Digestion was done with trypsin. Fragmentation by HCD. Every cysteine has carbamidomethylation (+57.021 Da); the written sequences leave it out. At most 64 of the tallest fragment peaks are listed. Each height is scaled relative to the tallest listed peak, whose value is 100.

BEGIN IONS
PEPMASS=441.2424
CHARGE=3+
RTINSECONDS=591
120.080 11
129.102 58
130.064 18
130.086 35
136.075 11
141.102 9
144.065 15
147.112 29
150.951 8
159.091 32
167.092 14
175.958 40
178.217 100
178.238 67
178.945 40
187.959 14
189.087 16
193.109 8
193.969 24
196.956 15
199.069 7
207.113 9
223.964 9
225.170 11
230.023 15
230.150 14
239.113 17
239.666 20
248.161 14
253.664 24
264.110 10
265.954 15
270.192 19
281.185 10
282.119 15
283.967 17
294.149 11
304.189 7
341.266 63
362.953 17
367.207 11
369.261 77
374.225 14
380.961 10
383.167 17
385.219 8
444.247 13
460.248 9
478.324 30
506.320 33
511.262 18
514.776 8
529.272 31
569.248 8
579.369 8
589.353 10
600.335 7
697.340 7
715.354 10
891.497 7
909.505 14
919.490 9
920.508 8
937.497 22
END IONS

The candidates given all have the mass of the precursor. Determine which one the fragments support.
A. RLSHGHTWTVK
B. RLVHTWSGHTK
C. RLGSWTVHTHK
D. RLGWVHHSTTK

B, RLVHTWSGHTK. Series b and y, matched ions: 2 for A, 11 for B, 5 for C and 3 for D.

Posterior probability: 0.99
Peak annotations: 147.112 y1; 248.161 y2; 385.219 y3; 529.272 y5; 715.354 y6; 270.192 b2; 369.261 b3; 506.320 b4; 253.664 b4++; 304.189 b5++; 937.497 b8; 129.102 y1-H2O; 130.086 y1-NH3; 230.150 y2-H2O; 367.207 y3-H2O; 511.262 y5-H2O; 697.340 y6-H2O; 589.353 b5-H2O; 919.490 b8-H2O; 460.248 b8-H2O++; 341.266 a3; 478.324 a4; 909.505 a8; 264.110 internal SGH-H2O; 282.119 internal SGH; 383.167 internal SGHT; 159.091 imm. W